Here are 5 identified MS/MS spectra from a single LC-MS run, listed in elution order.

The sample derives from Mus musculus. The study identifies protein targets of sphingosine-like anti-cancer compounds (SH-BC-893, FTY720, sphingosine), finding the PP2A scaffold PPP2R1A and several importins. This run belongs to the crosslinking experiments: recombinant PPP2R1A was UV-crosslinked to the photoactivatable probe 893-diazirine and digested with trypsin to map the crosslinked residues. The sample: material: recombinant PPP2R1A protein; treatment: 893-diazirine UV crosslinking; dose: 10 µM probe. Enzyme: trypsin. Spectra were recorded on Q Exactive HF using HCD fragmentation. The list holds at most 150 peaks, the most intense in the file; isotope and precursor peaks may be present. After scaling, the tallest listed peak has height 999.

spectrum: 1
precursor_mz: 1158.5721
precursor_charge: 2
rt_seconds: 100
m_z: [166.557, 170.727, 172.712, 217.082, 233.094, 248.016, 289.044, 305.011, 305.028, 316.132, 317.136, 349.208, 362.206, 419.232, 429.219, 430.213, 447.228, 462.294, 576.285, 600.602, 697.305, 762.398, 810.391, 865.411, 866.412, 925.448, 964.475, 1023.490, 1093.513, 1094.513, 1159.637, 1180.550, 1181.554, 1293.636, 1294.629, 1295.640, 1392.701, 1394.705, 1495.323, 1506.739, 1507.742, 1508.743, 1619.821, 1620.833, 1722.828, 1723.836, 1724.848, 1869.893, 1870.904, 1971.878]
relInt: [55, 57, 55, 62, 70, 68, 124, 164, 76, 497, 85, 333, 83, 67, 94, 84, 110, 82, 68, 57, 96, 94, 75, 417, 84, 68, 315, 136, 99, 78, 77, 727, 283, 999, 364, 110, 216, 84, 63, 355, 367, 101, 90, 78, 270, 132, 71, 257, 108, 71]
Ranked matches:
1) MTTLFCINVLSEVCGQDITTK (prob. 0.99)
Assigned peaks: SE internal (217.082); b2 (233.094); b3-H2O (316.132); b3-H2O isotope (317.136); y3 (349.208); TLF internal (362.206); a4 (419.232); b4-H2O (429.219); CINV internal (430.213); b4 (447.228); y4 (462.294); b5-H2O (576.285); b6 (697.305); y7 (762.398); b7 (810.391); y8 (865.411); y8 isotope (866.412); y9 (964.475); b9 (1023.490); y10 (1093.513); y10 isotope (1094.513); y11 (1180.550); y11 isotope (1181.554); y12 (1293.636); y12 isotope (1294.629); y12 2nd isotope (1295.640); y13 (1392.701); y14 (1506.739); y14 isotope (1507.742); y14 2nd isotope (1508.743); y15 (1619.821); y15 isotope (1620.833); y16 (1722.828); y16 isotope (1723.836); y16 2nd isotope (1724.848); y17 (1869.893); y17 isotope (1870.904)

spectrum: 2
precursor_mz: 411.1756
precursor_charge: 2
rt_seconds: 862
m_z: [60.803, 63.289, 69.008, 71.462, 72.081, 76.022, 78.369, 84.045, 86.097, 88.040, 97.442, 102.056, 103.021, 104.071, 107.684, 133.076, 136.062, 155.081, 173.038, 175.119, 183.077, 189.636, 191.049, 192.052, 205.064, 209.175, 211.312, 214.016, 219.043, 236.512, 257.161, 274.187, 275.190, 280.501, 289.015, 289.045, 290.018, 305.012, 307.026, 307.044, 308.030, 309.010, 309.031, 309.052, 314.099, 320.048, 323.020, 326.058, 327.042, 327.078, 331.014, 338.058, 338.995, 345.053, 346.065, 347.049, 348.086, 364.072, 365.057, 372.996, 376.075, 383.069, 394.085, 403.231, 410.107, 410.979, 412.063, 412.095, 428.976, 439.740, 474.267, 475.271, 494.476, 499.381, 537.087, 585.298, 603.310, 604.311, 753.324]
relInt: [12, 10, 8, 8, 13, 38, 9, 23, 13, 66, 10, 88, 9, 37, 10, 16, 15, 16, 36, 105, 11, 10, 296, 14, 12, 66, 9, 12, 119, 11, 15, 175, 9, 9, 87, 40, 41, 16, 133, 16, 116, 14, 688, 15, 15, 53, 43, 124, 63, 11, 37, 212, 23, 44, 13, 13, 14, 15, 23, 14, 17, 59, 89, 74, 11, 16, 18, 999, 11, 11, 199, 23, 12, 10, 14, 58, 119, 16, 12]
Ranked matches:
1) DCEAEVR (prob. 0.99)
Assigned peaks: immonium V (72.081); immonium E-H2O (84.045); a1 (88.040); immonium E (102.056); y1 (175.119); a2 (191.049); a2 isotope (192.052); b2 (219.043); y2-NH3 (257.161); y2 (274.187); y2 isotope (275.190); b3 (348.086); y3 (403.231); y4 (474.267); y4 isotope (475.271); y5-H2O (585.298); y5 (603.310); y5 isotope (604.311)

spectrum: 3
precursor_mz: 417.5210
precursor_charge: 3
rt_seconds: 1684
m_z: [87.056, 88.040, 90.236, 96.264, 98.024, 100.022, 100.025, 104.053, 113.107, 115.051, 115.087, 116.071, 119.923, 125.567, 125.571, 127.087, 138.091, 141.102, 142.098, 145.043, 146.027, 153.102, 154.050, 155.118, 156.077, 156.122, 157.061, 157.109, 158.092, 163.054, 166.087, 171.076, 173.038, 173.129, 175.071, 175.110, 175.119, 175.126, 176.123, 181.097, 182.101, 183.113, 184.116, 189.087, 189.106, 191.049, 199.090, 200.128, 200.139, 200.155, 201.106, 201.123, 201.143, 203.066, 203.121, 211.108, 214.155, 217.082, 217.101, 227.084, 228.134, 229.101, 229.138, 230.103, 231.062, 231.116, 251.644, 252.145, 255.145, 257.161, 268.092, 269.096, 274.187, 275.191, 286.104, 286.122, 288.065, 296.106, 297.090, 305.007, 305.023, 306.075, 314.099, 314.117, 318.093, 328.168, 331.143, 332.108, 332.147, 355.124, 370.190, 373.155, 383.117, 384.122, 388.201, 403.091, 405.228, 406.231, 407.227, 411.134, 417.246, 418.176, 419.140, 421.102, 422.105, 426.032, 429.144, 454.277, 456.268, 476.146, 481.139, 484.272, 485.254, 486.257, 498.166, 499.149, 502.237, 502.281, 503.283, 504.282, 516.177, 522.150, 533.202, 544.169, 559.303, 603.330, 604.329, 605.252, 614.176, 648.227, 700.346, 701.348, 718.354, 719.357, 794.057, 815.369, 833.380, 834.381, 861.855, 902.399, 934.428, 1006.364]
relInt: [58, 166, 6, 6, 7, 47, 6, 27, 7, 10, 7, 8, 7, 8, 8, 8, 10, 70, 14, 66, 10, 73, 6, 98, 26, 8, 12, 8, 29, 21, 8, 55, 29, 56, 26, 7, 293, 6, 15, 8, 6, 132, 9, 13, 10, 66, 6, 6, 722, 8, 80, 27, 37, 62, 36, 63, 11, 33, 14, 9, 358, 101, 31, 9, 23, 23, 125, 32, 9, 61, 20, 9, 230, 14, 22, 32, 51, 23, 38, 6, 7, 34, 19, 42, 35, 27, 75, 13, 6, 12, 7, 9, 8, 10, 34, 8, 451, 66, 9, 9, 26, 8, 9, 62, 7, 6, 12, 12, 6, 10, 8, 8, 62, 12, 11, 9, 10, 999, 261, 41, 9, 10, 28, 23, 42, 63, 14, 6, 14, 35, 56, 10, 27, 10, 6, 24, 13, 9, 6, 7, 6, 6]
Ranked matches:
1) NLCSDDTPMVR (prob. 0.99)
Assigned peaks: a1 (87.056); immonium D (88.040); immonium M (104.053); y1-H2O (157.109); y1-NH3 (158.092); CS-CO internal (163.054); CS-H2O internal (173.038); SD-CO internal (175.071); y1 (175.119); y1 isotope (176.123); DT-CO internal (189.087); LC-CO internal (189.106); CS internal (191.049); a2 (200.139); PM-CO internal (201.106); SD internal (203.066); MV-CO internal (203.121); b2-NH3 (211.108); DT internal (217.082); LC internal (217.101); b2 (228.134); PM internal (229.101); b2 isotope (229.138); PM internal isotope (230.103); DD internal (231.062); MV internal (231.116); y4^2 (251.644); y4^2 isotope (252.145); y2-NH3 (257.161); y2 (274.187); y2 isotope (275.191); CSD-H2O internal (288.065); CSD internal (306.075); DDT-H2O internal (314.099); b3-NH3 (314.117); SDD internal (318.093); PMV internal (328.168); b3 (331.143); DDT internal (332.108); b3 isotope (332.147); y3-NH3 (388.201); y3 (405.228); y3 isotope (406.231); SDDT internal (419.140); CSDD internal (421.102); CSDD internal isotope (422.105); y4-H2O (484.272); y4-NH3 (485.254); y4-NH3 isotope (486.257); y4 (502.281); y4 isotope (503.283); y4 2nd isotope (504.282); b5-NH3 (516.177); b5 (533.202); y5 (603.330); y5 isotope (604.329); b6 (648.227); y6-H2O (700.346); y6-H2O isotope (701.348); y6 (718.354); y6 isotope (719.357); y7-H2O (815.369); y7 (833.380); y7 isotope (834.381); y8-H2O (902.399)

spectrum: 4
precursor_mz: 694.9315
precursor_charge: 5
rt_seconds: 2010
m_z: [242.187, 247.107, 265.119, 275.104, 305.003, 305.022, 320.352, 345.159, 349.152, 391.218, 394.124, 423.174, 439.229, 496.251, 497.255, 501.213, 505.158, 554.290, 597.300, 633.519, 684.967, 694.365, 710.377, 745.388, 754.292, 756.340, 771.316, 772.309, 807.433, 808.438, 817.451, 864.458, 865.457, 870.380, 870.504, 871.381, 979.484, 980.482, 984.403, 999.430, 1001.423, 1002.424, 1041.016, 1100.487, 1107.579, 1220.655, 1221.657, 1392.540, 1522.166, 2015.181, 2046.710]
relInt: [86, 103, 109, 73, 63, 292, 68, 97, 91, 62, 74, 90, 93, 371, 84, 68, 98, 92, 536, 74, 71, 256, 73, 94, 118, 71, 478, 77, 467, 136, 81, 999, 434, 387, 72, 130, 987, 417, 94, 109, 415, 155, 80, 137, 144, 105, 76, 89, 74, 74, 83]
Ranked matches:
1) MVNNGHSFNVEYDDSQDKAVLKDGPLTGTYR (prob. 0.90)
Assigned peaks: LK internal (242.187); TY-H2O internal (247.107); TY internal (265.119); b3 (345.159); SFN internal (349.152); YDD internal (394.124); NNGH internal (423.174); y3 (439.229); y4 (496.251); y4 isotope (497.255); b9^2 (501.213); y10^2 (554.290); y5 (597.300); y6 (710.377); y7 (807.433); y7 isotope (808.438); y15^2 (817.451); y8 (864.458); y8 isotope (865.457); y9 (979.484); y9 isotope (980.482); b9-NH3 (984.403); b9 (1001.423); b9 isotope (1002.424); b10 (1100.487); y10 (1107.579); y11 (1220.655); y11 isotope (1221.657)

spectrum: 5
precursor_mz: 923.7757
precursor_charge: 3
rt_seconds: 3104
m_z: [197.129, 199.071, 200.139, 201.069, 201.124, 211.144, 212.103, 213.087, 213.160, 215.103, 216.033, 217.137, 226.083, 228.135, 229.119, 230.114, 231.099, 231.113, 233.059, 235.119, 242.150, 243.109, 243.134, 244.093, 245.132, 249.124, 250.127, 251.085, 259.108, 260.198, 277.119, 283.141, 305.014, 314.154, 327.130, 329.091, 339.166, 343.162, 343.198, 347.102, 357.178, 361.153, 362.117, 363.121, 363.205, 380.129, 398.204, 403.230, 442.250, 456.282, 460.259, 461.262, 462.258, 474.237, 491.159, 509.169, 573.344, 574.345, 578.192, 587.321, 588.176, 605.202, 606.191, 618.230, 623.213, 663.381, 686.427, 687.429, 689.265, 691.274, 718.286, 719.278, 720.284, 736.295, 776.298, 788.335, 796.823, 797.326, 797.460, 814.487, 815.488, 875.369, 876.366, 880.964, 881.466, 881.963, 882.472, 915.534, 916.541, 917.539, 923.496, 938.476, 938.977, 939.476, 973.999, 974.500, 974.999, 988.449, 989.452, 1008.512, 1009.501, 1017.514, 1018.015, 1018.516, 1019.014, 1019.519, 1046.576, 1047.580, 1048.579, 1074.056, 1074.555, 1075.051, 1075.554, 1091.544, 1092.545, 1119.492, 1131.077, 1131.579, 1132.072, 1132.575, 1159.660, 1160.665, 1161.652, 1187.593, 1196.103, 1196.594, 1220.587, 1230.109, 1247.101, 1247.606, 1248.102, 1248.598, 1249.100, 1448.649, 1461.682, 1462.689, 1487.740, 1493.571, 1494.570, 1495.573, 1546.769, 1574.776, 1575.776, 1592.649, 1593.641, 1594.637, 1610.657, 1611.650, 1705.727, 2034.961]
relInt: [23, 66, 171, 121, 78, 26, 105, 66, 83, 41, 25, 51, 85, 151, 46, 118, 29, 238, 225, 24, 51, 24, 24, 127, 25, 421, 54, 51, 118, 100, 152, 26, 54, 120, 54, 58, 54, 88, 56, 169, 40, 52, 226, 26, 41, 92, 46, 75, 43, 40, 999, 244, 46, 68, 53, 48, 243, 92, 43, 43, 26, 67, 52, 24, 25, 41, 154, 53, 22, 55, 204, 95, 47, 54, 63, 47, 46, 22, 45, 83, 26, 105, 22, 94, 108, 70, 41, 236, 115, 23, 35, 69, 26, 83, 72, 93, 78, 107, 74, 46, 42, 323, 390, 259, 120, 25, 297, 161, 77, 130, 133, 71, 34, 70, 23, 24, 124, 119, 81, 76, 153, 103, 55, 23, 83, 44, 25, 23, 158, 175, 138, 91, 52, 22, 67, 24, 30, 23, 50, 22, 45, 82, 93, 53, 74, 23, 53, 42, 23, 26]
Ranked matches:
1) EFCENLSADCRENVIMTQILPCIK (prob. 0.99)
Assigned peaks: NL-CO internal (200.139); PC internal (201.069); LS internal (201.124); LP internal (211.144); TQ-H2O internal (212.103); VI internal (213.160); IM-CO internal (217.137); EN-H2O internal (226.083); NL internal (228.135); TQ internal (230.114); CE internal (233.059); QI internal (242.150); EN internal (244.093); IM internal (245.132); a2 (249.124); a2 isotope (250.127); FC internal (251.085); b2-H2O (259.108); y2 (260.198); b2 (277.119); LPC internal (314.154); CEN-H2O internal (329.091); ENL-H2O internal (339.166); ENV internal (343.162); TQI internal (343.198); CEN internal (347.102); ENL internal (357.178); MTQ internal (361.153); b3-H2O (362.117); b3-H2O isotope (363.121); y3 (363.205); b3 (380.129); y4-H2O (442.250); TQIL internal (456.282); y4 (460.259); y4 isotope (461.262); IMTQ internal (474.237); b4-H2O (491.159); b4 (509.169); y5 (573.344); y5 isotope (574.345); b5-H2O (605.202); b5-NH3 (606.191); b5 (623.213); y6 (686.427); y6 isotope (687.429); b6-H2O (718.286); b6-NH3 (719.278); b6-NH3 isotope (720.284); b6 (736.295); b14-H2O^2 (796.823); b14-H2O^2 isotope (797.326); y7-NH3 (797.460); y7 (814.487); y7 isotope (815.488); y15^2 (880.964); y15^2 isotope (881.466); y15^2 2nd isotope (881.963); y15^2 3rd isotope (882.472); y8 (915.534); y8 isotope (916.541); y8 2nd isotope (917.539); y16^2 (938.476); y16^2 isotope (938.977); y17^2 (973.999); y17^2 isotope (974.500); y17^2 2nd isotope (974.999); y18-H2O^2 (1008.512); y18^2 (1017.514); y18^2 isotope (1018.015); y18^2 2nd isotope (1018.516); y18^2 3rd isotope (1019.014); y9 (1046.576); y9 isotope (1047.580); y9 2nd isotope (1048.579); y19^2 (1074.056); y19^2 isotope (1074.555); y19^2 2nd isotope (1075.051); y19^2 3rd isotope (1075.554); y20^2 (1131.077); y20^2 isotope (1131.579); y20^2 2nd isotope (1132.072); y20^2 3rd isotope (1132.575); y10 (1159.660); y10 isotope (1160.665); y22^2 (1247.101); y22^2 isotope (1247.606); y22^2 2nd isotope (1248.102); y22^2 3rd isotope (1248.598); b13-H2O (1493.571); b13-NH3 (1494.570); b13-NH3 isotope (1495.573); b14-H2O (1592.649); b14-NH3 (1593.641); b14-NH3 isotope (1594.637); b14 (1610.657); b14 isotope (1611.650); b15-H2O (1705.727)